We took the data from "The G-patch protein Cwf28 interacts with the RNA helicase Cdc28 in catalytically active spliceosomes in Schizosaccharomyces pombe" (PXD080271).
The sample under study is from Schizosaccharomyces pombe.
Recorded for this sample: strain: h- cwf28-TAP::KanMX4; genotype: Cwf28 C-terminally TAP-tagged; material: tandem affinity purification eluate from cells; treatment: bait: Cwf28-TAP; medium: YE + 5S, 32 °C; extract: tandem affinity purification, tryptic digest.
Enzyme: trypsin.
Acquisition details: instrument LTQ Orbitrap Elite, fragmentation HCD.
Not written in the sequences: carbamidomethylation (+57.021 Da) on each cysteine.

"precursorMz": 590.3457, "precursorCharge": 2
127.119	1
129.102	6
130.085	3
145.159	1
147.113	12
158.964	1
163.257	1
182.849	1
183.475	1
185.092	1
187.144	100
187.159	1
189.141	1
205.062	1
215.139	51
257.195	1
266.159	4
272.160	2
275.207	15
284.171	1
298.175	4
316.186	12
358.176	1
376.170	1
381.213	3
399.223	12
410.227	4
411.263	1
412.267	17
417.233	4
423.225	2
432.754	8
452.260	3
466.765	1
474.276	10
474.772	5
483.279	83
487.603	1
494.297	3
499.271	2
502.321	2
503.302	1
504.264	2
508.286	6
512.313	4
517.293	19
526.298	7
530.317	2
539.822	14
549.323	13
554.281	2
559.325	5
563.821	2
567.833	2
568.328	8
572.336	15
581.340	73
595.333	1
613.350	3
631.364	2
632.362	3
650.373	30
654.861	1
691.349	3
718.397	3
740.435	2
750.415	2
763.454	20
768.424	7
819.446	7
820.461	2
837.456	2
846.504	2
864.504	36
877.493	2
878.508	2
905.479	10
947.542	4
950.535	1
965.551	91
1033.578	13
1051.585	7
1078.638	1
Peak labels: 129.102 y1-H2O | 130.085 y1-NH3 | 147.113 y1 | 187.144 a2 | 215.139 b2 | 257.195 y2-H2O | 266.159 internal-HK | 275.207 y2 | 298.175 b3-H2O | 316.186 b3 | 376.170 internal-THH | 399.223 b4-H2O | 412.267 y3 | 417.233 b4 | 432.754 y7²⁺ | 474.276 y8-H2O²⁺ | 483.279 y8²⁺ | 502.321 a5 | 504.264 internal-THHK | 508.286 b9-H2O²⁺ | 517.293 b9²⁺ | 530.317 b5 | 539.822 y9²⁺ | 549.323 y4 | 581.340 parent-H2O²⁺ | 613.350 b6-H2O | 631.364 b6 | 632.362 y5-H2O | 650.373 y5 | 750.415 b7-H2O | 763.454 y6 | 768.424 b7 | 864.504 y7 | 877.493 a8 | 905.479 b8 | 947.542 y8-H2O | 965.551 y8 | 1033.578 b9 | 1078.638 y9
ID: TLTTLTHHKK
Estimated probability: 99%
Modifications: none; Theoretical neutral mass: 1178.6772 Da; Precursor error: -0.3 ppm; Share of listed intensity explained: 85%; Cleavages seen: 9 of 9; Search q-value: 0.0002; Species: Schizosaccharomyces pombe; Observed mass: 1178.677 Da; Residues whose order the peaks leave open: none